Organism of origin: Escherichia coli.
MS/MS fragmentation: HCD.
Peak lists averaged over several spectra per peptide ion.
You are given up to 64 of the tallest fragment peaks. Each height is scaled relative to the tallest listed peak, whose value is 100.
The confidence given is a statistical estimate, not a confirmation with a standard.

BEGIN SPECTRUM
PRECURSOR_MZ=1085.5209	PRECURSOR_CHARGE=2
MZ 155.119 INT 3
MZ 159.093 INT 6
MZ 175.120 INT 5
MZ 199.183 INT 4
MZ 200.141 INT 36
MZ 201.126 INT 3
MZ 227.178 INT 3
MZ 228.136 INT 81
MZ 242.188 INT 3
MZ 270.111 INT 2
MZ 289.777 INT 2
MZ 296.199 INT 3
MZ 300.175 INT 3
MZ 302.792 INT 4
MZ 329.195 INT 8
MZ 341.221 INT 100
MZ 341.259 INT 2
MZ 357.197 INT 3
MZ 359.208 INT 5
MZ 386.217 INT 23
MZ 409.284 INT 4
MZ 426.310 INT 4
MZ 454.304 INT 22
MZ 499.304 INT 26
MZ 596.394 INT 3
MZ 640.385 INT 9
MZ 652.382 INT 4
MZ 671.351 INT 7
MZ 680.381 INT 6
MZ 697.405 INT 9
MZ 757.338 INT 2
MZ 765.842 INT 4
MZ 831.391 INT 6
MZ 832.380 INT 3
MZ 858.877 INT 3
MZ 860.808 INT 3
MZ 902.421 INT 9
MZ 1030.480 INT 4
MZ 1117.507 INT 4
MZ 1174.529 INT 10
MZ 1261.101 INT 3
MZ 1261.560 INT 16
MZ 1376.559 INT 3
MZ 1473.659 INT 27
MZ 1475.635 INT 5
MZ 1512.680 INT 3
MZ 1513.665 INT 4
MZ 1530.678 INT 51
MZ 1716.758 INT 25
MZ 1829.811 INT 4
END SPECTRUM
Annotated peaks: y1+ +R 175.12 | y3+ +PG 329.20 | y4+ +G 386.22 | y5+ +I 499.30 | y7+ +GD 671.35 | y8+ +C[Carbamidomethyl] 831.39 | y9+ +A 902.42 | y10+ +Q 1030.48 | y11+ +S 1117.51 | y12+ +G 1174.53 | y13+ +S 1261.56 | y15+ +PD 1473.66 | y16+ +G 1530.68 | y16++ 765.84 | y17+ +W 1716.76 | y17++ 858.88 | y18+ +I 1829.81 | b2+ +[Carbamidomethyl]-GL 228.14 | b3+ +L 341.22 | b4+ +I 454.30 | b5+ +W 640.39 | b6+ +G 697.41 | y16-H2O+ 1512.68 | y16-NH3+ 1513.67 | y16-NH3++ 757.34 | a2+ 200.14 | a4+ 426.31 | internal LL-CO 199.18 | internal LL 227.18 | internal GPD 270.11 | internal IW 300.18 | internal IWG 357.20 | Imm-W 159.09 | y8+ 13C 832.38
Top candidate: [Carbamidomethyl]-GLLIWGPDSGSQAC[Carbamidomethyl]GDIGPGR, secure, 99%
Modified residues: carbamidomethylation on the N-terminus and carbamidomethylation on C14
Elemental formula: C92H144N28O31S
Cleavages seen: 16 of 20
Protein: Coenzyme A biosynthesis bifunctional protein CoaBC (coaBC, P0ABQ0)
Position in protein: 145-165
Species: Escherichia coli
Residues the ladder does not order: G1-L2, P7-D8, G15-D16, P19-G20